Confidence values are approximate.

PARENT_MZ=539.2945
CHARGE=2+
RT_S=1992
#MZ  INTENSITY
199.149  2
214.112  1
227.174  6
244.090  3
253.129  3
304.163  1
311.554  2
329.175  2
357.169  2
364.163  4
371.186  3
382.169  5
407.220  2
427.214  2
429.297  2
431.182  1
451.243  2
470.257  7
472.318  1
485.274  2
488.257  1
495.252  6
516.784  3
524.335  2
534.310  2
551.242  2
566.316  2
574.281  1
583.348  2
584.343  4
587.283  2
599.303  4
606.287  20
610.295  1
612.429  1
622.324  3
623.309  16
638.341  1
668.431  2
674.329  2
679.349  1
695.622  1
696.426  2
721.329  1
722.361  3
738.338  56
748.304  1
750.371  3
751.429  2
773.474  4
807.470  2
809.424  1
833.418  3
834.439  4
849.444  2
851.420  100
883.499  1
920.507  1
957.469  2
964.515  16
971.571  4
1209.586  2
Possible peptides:
- LLLDQLEPH: very high
Precursor mass error: -11.3 ppm; Explained intensity: 74%; Cleavages seen: 7 of 8; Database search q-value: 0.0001; Source protein: SAC domain-containing protein (PDIGIT_LOCUS9223, A0A9W4UJP4); Location: 414-422; Stretches of unproven order: P8-H9
Peak identities:
| m/z | ion |
|---|---|
| 253.13 | y2 |
| 382.17 | y3 |
| 495.25 | y4 |
| 623.31 | y5 |
| 738.34 | y6 |
| 851.42 | y7 |
| 964.52 | y8 |
| 227.17 | b2 |
| 583.35 | b5 |
| 696.43 | b6 |
| 364.16 | y3-H2O |
| 606.29 | y5-NH3 |
| 833.42 | y7-H2O |
| 566.32 | b5-NH3 |
| 807.47 | b7-H2O |
| 668.43 | a6 |
| 244.09 | DQ internal |
| 470.26 | LLDQ internal |

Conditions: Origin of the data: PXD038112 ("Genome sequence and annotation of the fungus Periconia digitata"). Biological source: Periconia digitata. Sample conditions: strain: Y3 (CNCM I-4278); material: mycelium. Protease: trypsin. For these measurements the instrument was timsTOF Pro.